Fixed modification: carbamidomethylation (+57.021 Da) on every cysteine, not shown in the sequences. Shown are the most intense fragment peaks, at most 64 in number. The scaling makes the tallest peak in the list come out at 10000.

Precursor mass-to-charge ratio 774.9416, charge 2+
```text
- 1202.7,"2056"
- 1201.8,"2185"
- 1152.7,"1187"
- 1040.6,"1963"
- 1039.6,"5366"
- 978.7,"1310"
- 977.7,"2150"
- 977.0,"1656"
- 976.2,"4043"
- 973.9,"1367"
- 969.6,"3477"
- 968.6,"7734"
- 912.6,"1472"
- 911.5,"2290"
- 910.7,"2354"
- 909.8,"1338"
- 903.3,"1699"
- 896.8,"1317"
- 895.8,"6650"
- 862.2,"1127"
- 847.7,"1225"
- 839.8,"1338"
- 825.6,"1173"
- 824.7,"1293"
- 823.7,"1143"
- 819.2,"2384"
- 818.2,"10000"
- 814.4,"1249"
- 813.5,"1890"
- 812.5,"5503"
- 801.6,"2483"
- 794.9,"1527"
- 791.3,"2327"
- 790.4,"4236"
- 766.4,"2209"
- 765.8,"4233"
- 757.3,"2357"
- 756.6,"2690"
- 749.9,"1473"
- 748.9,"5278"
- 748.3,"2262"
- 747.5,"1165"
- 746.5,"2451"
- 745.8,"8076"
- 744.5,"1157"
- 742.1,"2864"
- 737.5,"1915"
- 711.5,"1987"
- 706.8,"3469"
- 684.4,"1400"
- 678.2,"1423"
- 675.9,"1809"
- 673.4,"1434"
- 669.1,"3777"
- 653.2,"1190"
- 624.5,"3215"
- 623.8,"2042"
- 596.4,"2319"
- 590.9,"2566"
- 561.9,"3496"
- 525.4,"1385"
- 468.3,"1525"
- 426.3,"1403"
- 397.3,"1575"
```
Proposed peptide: IVLALAGVTDAVNHR
Chance of being right: 0.99
Mods: none
Calculated monoisotopic mass: 1547.8784 Da
Precursor mass error: -6.3 ppm
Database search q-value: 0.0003
Organism: Chlamydomonas reinhardtii
Measured neutral mass: 1547.869 Da
Peak labels:
* 397.3 = b4
* 426.3 = y3
* 525.4 = y4
* 596.4 = y5
* 669.1 = y13++
* 711.5 = y6
* 737.5 = b8
* 765.8 = parent-H2O++
* 812.5 = y7
* 813.5 = y7 isotope
* 968.6 = y9
* 969.6 = y9 isotope
* 1039.6 = y10
* 1040.6 = y10 isotope
* 1152.7 = y11

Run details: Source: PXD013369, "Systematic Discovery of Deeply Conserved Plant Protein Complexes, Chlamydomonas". The biological source of the sample is Chlamydomonas reinhardtii. Conditions of this sample: run type: fraction series; strain: UTEX 2337 (cell wall-less); material: whole cells; extract: nuclear extract (CelLytic PN kit); method: size exclusion fractionation (BioSep-SEC-s4000), Orbitrap Fusion; fraction: 34. The protease here was trypsin. Fragment tolerance: 0.5 m/z.